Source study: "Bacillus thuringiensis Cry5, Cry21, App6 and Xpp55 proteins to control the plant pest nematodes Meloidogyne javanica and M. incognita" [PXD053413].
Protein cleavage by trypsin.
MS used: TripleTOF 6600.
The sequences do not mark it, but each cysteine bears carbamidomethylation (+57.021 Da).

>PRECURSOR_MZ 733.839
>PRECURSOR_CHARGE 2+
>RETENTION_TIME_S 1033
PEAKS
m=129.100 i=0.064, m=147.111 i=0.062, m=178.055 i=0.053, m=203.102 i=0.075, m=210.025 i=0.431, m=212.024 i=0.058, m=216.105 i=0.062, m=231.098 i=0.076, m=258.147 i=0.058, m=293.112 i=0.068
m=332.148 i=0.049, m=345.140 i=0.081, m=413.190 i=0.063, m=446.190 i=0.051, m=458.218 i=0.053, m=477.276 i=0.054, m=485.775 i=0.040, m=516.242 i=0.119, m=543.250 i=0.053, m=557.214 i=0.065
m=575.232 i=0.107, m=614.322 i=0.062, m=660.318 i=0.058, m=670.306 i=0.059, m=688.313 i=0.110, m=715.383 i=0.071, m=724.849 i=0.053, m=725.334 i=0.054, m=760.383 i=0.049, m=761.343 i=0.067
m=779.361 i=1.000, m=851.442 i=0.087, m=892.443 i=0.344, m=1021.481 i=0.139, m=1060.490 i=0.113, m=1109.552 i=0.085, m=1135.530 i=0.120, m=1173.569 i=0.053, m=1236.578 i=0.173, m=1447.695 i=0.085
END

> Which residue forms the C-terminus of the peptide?
That is lysine (K).

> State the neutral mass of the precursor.
The value is 1465.663 Da, the product of (m/z − 1.00728) and 2.

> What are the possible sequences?
TETNEIPTMDTSK
Confidence in the match: 99%
Lower-ranked matches: n/a

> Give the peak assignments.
[(147.111, "y1+"), (203.102, "a2+"), (231.098, "b2+"), (332.148, "b3+"), (345.140, "internal ETN"), (446.190, "b4+"), (557.214, "b5-H2O+"), (575.232, "b5+"), (660.318, "a6+"), (670.306, "b6-H2O+"), (688.313, "b6+"), (725.334, "prec-NH3++"), (761.343, "y7-H2O+"), (779.361, "y7+"), (892.443, "y8+"), (1021.481, "y9+"), (1135.530, "y10+"), (1236.578, "y11+")]

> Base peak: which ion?
The ion at m/z 779.361 is y7+, corresponding to the last 7 residues (PTMDTSK), charge 1+.

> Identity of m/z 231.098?
m/z 231.098 is assigned as b2+, that is, the first 2 residues (TE), charge 1+.

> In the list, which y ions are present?
y1, y7, y8, y9, y10 and y11.

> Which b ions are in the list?
b2, b3, b4, b5 and b6.